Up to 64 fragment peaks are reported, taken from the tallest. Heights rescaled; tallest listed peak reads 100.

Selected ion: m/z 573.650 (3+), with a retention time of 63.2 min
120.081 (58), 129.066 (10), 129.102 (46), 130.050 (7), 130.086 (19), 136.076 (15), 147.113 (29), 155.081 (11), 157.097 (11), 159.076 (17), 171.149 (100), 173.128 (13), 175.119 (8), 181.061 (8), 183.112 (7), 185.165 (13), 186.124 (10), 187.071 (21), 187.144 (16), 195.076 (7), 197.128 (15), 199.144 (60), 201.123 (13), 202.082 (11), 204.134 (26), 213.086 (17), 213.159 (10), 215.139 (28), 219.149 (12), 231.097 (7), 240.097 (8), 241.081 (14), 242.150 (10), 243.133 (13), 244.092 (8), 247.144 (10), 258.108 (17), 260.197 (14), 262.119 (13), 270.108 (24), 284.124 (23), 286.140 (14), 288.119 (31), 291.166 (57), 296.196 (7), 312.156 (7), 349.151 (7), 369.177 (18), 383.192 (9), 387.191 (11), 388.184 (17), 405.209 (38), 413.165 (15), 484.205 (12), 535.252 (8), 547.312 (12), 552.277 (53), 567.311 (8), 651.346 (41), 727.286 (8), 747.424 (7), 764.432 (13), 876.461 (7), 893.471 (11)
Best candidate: VVVGETLQEIVFNSGK - confident, 99%
Formula: C77H127N19O25 | Backbone bonds with an ion: 9 of 15 | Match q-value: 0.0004 | Order taken from the database: V3-Q8
Ions assigned:
120.081 58 Imm-F
129.066 10 ?
129.102 46 y(1)-H2O
130.050 7 ?
130.086 19 y(1)-NH3
136.076 15 ?
147.113 29 y(1)
155.081 11 ?
157.097 11 internal-VG
159.076 17 internal-GE-CO
171.149 100 a(2)
173.128 13 ?
175.119 8 ?
181.061 8 ?
183.112 7 ?
185.165 13 internal-IV-CO
186.124 10 y(2)-H2O
187.071 21 internal-GE
187.144 16 internal-TL-CO
195.076 7 ?
197.128 15 internal-TL-H2O
199.144 60 b(2)
201.123 13 ?
202.082 11 internal-NS
204.134 26 y(2)
213.086 17 internal-ET-H2O
213.159 10 internal-IV
215.139 28 internal-TL
219.149 12 internal-VF-CO
231.097 7 internal-ET
240.097 8 internal-QE-H2O
241.081 14 ?
242.150 10 internal-LQ
243.133 13 internal-EI
244.092 8 ?
247.144 10 internal-VF
258.108 17 internal-QE
260.197 14 ?
262.119 13 internal-FN
270.108 24 internal-GET-H2O
284.124 23 ?
286.140 14 internal-VGE
288.119 31 internal-GET
291.166 57 y(3)
296.196 7 ?
312.156 7 ?
349.151 7 internal-FNS
369.177 18 ?
383.192 9 ?
387.191 11 ?
388.184 17 y(4)-NH3
405.209 38 y(4)
413.165 15 ?
484.205 12 ?
535.252 8 y(5)-NH3
547.312 12 ?
552.277 53 y(5)
567.311 8 b(6)-H2O
651.346 41 y(6)
727.286 8 ?
747.424 7 ?
764.432 13 y(7)
876.461 7 ?
893.471 11 y(8)

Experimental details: Protease for the digest: trypsin. The spectra were recorded with HCD fragmentation.